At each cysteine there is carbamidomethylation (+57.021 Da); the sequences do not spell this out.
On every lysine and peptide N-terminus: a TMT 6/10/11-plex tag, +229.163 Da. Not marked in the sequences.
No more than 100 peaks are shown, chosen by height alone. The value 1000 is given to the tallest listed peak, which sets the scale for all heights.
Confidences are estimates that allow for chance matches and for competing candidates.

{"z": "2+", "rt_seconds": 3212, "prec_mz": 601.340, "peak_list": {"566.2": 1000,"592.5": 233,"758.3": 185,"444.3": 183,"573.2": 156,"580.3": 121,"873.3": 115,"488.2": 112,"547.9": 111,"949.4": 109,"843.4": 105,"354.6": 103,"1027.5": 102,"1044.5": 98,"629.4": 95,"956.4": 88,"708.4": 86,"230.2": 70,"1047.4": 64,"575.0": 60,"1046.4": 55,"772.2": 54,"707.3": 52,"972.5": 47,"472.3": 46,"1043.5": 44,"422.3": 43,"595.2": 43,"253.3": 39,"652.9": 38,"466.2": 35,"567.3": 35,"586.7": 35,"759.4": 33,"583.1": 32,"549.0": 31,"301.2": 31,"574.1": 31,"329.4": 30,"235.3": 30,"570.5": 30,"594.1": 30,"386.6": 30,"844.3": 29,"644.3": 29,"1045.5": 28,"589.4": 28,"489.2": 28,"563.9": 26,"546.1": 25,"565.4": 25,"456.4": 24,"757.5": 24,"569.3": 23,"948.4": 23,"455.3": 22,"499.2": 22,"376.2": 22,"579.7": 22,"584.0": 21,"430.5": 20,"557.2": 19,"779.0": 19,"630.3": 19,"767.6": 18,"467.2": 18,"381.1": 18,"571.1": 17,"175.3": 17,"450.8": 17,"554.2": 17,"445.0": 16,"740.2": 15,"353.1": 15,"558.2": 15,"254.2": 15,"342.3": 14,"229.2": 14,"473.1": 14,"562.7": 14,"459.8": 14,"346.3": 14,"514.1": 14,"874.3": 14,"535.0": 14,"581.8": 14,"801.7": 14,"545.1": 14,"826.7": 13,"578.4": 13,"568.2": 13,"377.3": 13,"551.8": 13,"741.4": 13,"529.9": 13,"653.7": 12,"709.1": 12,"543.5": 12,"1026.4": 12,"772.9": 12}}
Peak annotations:
mz,ion
301.2,a(1)
444.3,b(2)
573.2,b(3)
574.1,b(3) M+1
592.5,p-H2O++
629.4,y(6)
630.3,y(6) M+1
644.3,b(4)
758.3,y(7)
759.4,y(7) M+1
772.2,b(5)
843.4,b(6)
844.3,b(6) M+1
873.3,y(8)
874.3,y(8) M+1
956.4,b(7)
1027.5,b(8)
Plausible peptides:
- VDEAQALAR - 0.99
Cleavages seen: 8 of 8
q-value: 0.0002

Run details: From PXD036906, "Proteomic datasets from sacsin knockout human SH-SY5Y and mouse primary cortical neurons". This sample is of Mus musculus origin. Digestion was done with trypsin. How were the ions fragmented? By CID. The fragment scans are low resolution (about ±0.5 m/z).